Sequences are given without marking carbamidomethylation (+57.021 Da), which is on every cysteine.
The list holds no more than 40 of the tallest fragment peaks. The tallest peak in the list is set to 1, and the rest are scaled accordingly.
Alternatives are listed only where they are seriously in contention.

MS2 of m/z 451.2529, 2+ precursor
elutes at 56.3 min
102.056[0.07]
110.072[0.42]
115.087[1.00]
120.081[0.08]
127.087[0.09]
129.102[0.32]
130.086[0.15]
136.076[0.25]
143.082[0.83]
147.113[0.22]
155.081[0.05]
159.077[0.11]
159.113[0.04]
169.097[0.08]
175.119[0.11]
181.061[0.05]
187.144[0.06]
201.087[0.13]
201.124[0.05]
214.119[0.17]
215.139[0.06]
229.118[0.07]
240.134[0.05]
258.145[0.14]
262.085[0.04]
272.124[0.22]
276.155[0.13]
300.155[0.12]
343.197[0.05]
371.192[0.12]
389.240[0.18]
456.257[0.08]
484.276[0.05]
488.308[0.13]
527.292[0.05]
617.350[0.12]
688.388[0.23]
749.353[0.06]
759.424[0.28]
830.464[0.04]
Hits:
#1 AAAAEVLEK	99%
Mods: none
Mass error: -0.4 ppm
Explained intensity: 72%
From protein: Ribonucleoside-diphosphate reductase (L490_4198, A0ABR4RHX3)
Residues: 134-142
Organism: Bordetella bronchiseptica
Observed mass: 900.491 Da
Peak identities: 102.06 Imm-E | 115.09 a2 | 129.10 y1-H2O | 130.09 y1-NH3 | 143.08 b2 | 147.11 y1 | 201.09 internal AE | 201.12 internal EV-CO | 214.12 b3 | 229.12 internal EV | 258.15 y2-H2O | 272.12 internal AAE | 276.16 y2 | 300.16 internal AEV | 371.19 internal AAEV | 389.24 y3 | 488.31 y4 | 617.35 y5 | 688.39 y6 | 759.42 y7 | 830.46 y8

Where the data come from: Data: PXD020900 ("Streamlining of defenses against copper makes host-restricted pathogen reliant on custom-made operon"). Taxon: Bordetella bronchiseptica. The sample: material: cells; medium: Stainer-Scholte medium. The enzyme used for digestion was trypsin. Instrument = Q Exactive.